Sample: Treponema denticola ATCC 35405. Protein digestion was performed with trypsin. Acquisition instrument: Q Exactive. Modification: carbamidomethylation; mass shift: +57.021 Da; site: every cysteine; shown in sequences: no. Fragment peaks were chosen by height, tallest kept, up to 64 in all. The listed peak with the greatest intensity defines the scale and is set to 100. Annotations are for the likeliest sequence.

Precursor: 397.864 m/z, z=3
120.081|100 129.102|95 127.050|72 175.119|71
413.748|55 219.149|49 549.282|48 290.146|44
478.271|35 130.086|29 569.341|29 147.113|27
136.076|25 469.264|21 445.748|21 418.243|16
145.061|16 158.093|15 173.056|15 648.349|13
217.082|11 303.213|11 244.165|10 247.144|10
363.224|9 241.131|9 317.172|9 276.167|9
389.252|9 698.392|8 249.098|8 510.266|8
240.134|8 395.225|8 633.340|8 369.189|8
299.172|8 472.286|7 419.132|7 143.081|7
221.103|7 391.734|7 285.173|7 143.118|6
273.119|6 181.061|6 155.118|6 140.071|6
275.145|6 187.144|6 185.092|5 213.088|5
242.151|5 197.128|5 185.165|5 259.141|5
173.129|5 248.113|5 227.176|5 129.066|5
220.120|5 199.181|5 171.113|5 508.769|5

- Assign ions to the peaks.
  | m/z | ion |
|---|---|
| 175.12 | y1 |
| 276.17 | y2 |
| 389.25 | y3 |
| 633.34 | y5 |
| 317.17 | y5^2 |
| 395.23 | y6^2 |
| 445.75 | y7^2 |
| 510.27 | y8^2 |
| 173.06 | b2 |
| 158.09 | y1-NH3 |
| 259.14 | y2-NH3 |
| 472.29 | y4-CH4SO |
| 569.34 | y5-CH4SO |
| 285.17 | y5-CH4SO^2 |
| 363.22 | y6-CH4SO^2 |
| 413.75 | y7-CH4SO^2 |
| 478.27 | y8-CH4SO^2 |
| 145.06 | a2 |

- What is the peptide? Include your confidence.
  GDETRPM(+15.99)LTR
P(correct): 99%

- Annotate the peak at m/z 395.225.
  m/z 395.225, ion y6^2, the last 6 residues (RPMLTR), charge 2+.

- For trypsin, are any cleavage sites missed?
  Missed sites: 0.

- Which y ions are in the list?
  y1, y2, y3, y5, y6, y7 and y8.

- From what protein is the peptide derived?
  Threonine--tRNA ligase (thrS, Q73NR2), residues 150 to 159.